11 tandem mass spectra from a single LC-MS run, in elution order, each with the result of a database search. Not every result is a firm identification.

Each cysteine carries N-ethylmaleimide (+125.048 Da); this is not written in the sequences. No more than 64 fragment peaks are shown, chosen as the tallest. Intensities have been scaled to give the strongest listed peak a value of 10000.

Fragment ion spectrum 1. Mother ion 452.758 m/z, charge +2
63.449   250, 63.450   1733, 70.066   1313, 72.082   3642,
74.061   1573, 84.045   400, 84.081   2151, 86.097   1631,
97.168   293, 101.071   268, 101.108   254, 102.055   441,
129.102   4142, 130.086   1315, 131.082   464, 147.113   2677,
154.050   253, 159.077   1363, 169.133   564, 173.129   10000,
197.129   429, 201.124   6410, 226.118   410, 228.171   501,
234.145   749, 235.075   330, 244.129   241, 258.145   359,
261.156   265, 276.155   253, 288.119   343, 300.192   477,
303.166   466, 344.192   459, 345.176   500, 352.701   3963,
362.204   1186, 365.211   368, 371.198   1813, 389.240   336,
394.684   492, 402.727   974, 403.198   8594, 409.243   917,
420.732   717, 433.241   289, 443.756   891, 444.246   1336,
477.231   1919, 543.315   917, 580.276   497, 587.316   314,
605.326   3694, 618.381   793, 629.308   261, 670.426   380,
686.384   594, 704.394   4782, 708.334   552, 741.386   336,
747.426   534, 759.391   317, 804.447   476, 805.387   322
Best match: SLVKDQSK
Assignment confidence: confident
Labelled peaks:
173.129 a2
201.124 b2
704.394 y6
129.102 y1-18
352.701 y6^2+
605.326 y5
72.082 imm V
147.113 y1
84.081 imm K-17
477.231 y4
86.097 imm L/I
444.246 p-17^2+
130.086 y1-17
362.204 y3
409.243 y7^2+
543.315 b5
443.756 p-18^2+
234.145 y2
686.384 y6-18
228.171 int(VK)
345.176 y3-17
300.192 b3
303.166 y5^2+
344.192 y3-18
84.045 imm Q-17
587.316 y5-18
101.071 imm Q
101.108 imm K
244.129 int(KD)
Likely interfering peptide: VPQM(ox)ATGGK, charge 2, m/z 452.73; its peaks: b2 197.129, y3 261.156, y5 433.241, y6 580.276, y7 708.334, y8 805.387

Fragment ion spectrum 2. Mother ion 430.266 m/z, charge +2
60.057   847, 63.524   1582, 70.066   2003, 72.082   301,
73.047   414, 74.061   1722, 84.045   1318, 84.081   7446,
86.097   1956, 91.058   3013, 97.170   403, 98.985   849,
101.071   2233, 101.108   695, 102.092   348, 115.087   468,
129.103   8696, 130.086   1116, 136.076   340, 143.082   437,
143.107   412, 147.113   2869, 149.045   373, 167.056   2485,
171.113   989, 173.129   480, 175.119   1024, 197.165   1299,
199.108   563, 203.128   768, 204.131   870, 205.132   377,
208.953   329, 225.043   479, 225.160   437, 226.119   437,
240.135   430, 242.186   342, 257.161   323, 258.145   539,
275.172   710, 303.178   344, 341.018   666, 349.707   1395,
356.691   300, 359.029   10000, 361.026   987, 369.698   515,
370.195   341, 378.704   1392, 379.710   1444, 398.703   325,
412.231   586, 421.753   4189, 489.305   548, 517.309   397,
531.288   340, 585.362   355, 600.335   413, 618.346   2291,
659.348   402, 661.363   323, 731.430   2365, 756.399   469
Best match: KIETLQK
Assignment confidence: confident
Labelled peaks:
129.103 y1-18
84.081 imm K-17
421.753 p-17^2+
147.113 y1
731.430 y6
618.346 y5
101.071 imm Q
86.097 imm L/I
74.061 imm T
84.045 imm E-18
130.086 y1-17
275.172 y2
101.108 a1
489.305 y4
258.145 y2-17
225.160 b2-17
600.335 y5-18
585.362 b5
242.186 b2
257.161 y2-18

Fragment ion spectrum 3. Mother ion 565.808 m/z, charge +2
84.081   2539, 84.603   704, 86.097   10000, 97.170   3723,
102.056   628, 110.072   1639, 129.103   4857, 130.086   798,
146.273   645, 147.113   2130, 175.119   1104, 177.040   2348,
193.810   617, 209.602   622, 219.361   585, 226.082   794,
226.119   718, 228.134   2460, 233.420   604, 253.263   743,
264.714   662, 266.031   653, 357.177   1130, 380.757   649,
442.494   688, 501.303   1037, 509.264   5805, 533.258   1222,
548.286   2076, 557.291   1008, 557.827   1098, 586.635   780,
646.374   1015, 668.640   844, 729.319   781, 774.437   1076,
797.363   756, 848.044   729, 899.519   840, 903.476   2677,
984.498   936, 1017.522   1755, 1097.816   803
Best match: INEQEEKIK
Assignment confidence: confident
Labelled peaks:
86.097 imm L/I
509.264 y8^2+
129.103 y1-18
903.476 y7
84.081 imm K-17
228.134 b2
147.113 y1
1017.522 y8
357.177 b3
774.437 y6
646.374 y5
557.291 p-17^2+
984.498 b8
130.086 y1-17
102.056 imm E

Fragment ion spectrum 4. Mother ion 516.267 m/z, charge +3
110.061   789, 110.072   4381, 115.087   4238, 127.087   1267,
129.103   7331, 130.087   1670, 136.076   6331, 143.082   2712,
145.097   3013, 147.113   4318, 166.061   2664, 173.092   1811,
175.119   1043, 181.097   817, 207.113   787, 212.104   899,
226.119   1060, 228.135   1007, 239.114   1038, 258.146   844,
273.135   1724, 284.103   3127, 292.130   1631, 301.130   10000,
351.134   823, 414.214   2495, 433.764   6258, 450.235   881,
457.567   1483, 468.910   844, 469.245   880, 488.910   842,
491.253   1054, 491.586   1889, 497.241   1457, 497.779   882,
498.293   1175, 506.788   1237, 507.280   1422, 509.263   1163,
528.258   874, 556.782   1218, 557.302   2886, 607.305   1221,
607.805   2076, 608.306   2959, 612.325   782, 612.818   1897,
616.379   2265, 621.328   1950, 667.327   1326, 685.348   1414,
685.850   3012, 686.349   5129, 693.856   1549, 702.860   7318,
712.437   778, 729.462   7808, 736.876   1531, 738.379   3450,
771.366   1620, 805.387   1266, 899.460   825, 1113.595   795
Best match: AAYQTLKGETAHEK
Assignment confidence: confident
Labelled peaks:
129.103 y1-18
702.860 y12^2+
136.076 imm Y
110.072 imm H
147.113 y1
115.087 a2
738.379 y13^2+
557.302 y10^2+
143.082 b2
621.328 y11^2+
612.818 y11-17^2+
130.087 y1-17
771.366 y7
693.856 y12-18^2+
450.235 y8^2+
469.245 y12^3+ isotope
258.146 y2-18
468.910 y12^3+
899.460 y8
1113.595 y10
207.113 y3^2+
612.325 y11-18^2+

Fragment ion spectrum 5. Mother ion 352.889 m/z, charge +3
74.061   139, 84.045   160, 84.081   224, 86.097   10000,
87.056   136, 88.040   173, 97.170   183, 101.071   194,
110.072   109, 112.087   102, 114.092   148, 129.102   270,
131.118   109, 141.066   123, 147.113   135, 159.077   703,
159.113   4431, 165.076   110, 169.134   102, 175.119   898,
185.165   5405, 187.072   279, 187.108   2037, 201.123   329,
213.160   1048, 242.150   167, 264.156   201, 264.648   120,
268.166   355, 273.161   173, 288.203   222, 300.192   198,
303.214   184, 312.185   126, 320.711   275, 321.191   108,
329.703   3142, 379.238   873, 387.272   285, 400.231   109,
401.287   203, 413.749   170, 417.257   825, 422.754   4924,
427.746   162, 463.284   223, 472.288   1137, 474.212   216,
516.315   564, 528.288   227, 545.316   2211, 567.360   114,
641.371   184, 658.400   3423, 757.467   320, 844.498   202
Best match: LVSVIQNKR
Assignment confidence: confident
Labelled peaks:
86.097 imm L/I
185.165 a2
422.754 y7^2+
159.113 int(VS-28)
658.400 y5
329.703 y5^2+
545.316 y4
187.108 int(VS)
472.288 y8^2+
213.160 b2
175.119 y1
379.238 y6^2+
417.257 y3
757.467 y6
528.288 y4-17
84.081 imm K-17
463.284 y8-18^2+
844.498 y7
300.192 b3
101.071 imm Q
303.214 y2
641.371 y5-17
273.161 y4^2+
413.749 y7-18^2+
242.150 int(IQ)
84.045 imm Q-17
87.056 imm N
264.648 y4-17^2+
400.231 y3-17
321.191 y5-17^2+
112.087 imm R-17

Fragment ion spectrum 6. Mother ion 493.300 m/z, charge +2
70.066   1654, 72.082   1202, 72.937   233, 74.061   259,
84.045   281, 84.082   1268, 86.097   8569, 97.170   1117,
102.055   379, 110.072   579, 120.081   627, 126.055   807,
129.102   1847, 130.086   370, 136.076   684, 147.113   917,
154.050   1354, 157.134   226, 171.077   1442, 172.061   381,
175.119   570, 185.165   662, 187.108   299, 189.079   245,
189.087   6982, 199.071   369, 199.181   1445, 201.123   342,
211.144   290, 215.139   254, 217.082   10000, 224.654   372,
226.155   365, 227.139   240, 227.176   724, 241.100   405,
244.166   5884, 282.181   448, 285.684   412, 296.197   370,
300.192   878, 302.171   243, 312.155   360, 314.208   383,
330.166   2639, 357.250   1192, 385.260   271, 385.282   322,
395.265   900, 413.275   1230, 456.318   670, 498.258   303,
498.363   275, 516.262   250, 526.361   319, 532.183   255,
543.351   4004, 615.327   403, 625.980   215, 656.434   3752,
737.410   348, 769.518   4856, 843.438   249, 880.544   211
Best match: SELISVLPK
Assignment confidence: confident
Labelled peaks:
217.082 b2
86.097 imm L/I
189.087 a2
244.166 y2
769.518 y7
543.351 y5
656.434 y6
330.166 b3
129.102 y1-18
70.066 imm P
199.181 int(LI-28)
84.082 imm K-17
413.275 int(LISV)
72.082 imm V
357.250 y3
147.113 y1
300.192 int(ISV)
227.176 int(LI)
456.318 y4
282.181 int(ISV-18)
314.208 int(LIS)
102.055 imm E
296.197 int(LIS-18)
130.086 y1-17
199.071 b2-18
226.155 y2-18
312.155 b3-18
201.123 int(IS)
187.108 int(SV)
211.144 int(LP)
84.045 imm E-18
385.260 y7^2+
302.171 a3
227.139 y2-17
880.544 y8-18

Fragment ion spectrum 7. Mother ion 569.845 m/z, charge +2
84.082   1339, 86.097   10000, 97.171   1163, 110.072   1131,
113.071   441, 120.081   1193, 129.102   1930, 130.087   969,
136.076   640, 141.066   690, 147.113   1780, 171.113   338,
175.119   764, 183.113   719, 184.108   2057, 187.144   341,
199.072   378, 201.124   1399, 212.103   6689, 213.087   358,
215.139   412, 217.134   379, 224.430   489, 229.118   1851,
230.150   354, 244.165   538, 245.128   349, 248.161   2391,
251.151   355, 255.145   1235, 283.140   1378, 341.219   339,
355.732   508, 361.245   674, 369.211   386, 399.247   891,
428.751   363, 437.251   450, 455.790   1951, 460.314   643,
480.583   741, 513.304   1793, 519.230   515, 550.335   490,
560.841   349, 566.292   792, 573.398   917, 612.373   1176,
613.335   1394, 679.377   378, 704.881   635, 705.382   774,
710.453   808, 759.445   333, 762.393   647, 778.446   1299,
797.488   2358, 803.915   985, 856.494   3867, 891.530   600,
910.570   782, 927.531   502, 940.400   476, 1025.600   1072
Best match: IDISHLVITK
Assignment confidence: confident
Labelled peaks:
86.097 imm L/I
248.161 y2
797.488 y7
455.790 y8^2+
129.102 y1-18
229.118 b2
513.304 y9^2+
147.113 y1
201.124 a2
84.082 imm K-17
778.446 b7
110.072 imm H
1025.600 y9
130.087 y1-17
573.398 y5
399.247 y7^2+
710.453 y6
566.292 b5
910.570 y8
361.245 y3
460.314 y4
891.530 b8
355.732 y6^2+
437.251 int(SHLV)
215.139 int(IT)
679.377 b6
251.151 int(HL)
230.150 y2-18
560.841 p-18^2+
187.144 int(IT-28)

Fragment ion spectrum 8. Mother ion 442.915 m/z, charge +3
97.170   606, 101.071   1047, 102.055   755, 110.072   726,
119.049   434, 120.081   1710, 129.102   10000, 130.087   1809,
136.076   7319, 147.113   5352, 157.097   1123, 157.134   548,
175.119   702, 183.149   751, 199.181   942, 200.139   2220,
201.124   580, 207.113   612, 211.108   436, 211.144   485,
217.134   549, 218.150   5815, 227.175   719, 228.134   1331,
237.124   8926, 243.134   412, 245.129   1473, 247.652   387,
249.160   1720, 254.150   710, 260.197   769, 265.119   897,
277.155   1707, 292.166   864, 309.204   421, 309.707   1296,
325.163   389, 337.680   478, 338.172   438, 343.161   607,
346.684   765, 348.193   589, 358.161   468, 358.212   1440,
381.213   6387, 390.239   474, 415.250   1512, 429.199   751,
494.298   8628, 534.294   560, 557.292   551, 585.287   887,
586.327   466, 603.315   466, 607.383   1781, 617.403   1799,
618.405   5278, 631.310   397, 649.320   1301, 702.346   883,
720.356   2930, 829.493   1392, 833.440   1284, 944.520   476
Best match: YKLEDALLYAK
Assignment confidence: confident
Labelled peaks:
129.102 y1-18
494.298 y4
136.076 imm Y
381.213 y3
218.150 y2
147.113 y1
720.356 b6
200.139 y2-18
130.087 y1-17
607.383 y5
249.160 int(LY-28)
277.155 int(LY)
649.320 b5
833.440 b7
199.181 int(LL-28)
702.346 b6-18
292.166 b2
102.055 imm E
429.199 int(LEDA)
227.175 int(LL)
348.193 int(LYA)
201.124 y2-17
534.294 b4
390.239 int(LLY)
358.161 int(LED)
243.134 int(LE)
631.310 b5-18
325.163 b5^2+
247.652 y4^2+

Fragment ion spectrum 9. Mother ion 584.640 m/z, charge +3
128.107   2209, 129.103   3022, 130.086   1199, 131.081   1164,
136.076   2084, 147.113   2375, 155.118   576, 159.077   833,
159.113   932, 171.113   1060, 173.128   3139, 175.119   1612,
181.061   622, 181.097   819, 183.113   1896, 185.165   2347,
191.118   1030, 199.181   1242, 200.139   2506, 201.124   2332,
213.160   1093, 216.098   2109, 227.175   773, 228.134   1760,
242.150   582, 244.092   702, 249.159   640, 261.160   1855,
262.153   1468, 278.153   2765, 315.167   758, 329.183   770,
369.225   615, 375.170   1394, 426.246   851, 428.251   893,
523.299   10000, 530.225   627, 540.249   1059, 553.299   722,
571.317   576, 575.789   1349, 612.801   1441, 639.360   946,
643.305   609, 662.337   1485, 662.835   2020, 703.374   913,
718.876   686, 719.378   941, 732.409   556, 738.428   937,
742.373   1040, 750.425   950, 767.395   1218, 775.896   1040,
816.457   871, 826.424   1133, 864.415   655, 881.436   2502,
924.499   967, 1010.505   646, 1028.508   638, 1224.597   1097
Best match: SQDAQLVIM(ox)NLPGPPR
Assignment confidence: confident
Labelled peaks:
523.299 y5
216.098 b2
175.119 y1
262.153 y5^2+
375.170 int(IM(ox)N)
742.373 b7
750.425 y7
426.246 y4
530.225 b5
369.225 y3
643.305 b6
Likely interfering peptide: VTNLVDVNEKVFDMK, charge 3, m/z 584.31; its peaks: y1 147.113, b2 201.124, y2 278.153, b3 315.167, b4 428.251, y4 540.249, y8 1010.505, y10 1224.597

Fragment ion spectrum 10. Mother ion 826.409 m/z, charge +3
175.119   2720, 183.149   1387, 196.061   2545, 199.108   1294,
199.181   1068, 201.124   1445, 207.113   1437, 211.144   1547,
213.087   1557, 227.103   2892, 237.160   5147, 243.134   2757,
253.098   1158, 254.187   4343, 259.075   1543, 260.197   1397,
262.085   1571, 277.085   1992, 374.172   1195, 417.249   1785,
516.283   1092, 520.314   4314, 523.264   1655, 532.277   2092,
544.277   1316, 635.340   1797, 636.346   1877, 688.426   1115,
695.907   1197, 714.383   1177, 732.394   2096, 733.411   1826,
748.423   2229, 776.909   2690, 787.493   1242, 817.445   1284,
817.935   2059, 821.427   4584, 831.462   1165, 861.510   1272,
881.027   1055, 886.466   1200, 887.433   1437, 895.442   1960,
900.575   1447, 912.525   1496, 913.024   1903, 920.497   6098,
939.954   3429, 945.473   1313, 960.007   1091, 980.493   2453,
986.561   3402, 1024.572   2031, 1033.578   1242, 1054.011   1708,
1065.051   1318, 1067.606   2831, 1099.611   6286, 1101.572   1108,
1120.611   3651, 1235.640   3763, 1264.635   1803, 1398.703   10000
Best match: LAWM(ox)AVTSYQNELNNLEHSIK
Assignment confidence: tentative
Labelled peaks:
980.493 y17^2+
895.442 y15^2+
1054.011 y18^2+
260.197 y2

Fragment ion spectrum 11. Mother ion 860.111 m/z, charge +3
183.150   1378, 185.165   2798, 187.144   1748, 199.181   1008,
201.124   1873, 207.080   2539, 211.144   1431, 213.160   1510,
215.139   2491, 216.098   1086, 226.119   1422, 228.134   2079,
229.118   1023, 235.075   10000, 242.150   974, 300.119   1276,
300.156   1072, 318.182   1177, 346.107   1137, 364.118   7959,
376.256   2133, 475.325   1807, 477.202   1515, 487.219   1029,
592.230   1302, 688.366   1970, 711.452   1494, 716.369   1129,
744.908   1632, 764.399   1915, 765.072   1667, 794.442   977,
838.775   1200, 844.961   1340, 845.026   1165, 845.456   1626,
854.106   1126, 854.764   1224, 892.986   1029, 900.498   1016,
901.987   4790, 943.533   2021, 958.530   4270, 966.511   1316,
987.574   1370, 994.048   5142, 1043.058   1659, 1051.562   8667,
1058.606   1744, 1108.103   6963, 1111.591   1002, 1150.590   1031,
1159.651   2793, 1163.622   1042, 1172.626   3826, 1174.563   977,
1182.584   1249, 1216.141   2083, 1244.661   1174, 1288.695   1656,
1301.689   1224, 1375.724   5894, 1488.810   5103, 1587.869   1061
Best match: M(ox)SELDALNTVLSETAEFHVVTKK
Assignment confidence: confident
Labelled peaks:
235.075 b2
1051.562 y19^2+
364.118 b3
1108.103 y20^2+
1375.724 y12
994.048 y18^2+
1488.810 y13
901.987 y16^2+
958.530 y17^2+
1172.626 y21^2+
185.165 int(VL-28)
1159.651 y10
207.080 a2
376.256 y3
1216.141 y22^2+
228.134 int(LN)
688.366 y12^2+
201.124 int(TV)
475.325 y4
1058.606 y9
1043.058 y19-17^2+
1288.695 y11
744.908 y13^2+
845.456 y15^2+ isotope
477.202 b4
213.160 int(VL)
711.452 y6
844.961 y15^2+
592.230 b5
300.119 b3-64
838.775 p-64^3+
346.107 b3-18
854.106 p-18^3+
216.098 int(NT)
300.156 int(LDA)
1587.869 y14
1163.622 y21-18^2+
892.986 y16-18^2+
229.118 int(LD)
794.442 y14^2+

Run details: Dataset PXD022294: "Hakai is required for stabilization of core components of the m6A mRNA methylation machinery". The biological material was derived from Drosophila melanogaster. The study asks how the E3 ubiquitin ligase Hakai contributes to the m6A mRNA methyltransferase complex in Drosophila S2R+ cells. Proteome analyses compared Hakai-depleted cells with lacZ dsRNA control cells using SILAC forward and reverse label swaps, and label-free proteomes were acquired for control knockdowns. Cleavage enzyme: trypsin. Data were collected with HCD fragmentation on Q Exactive Plus.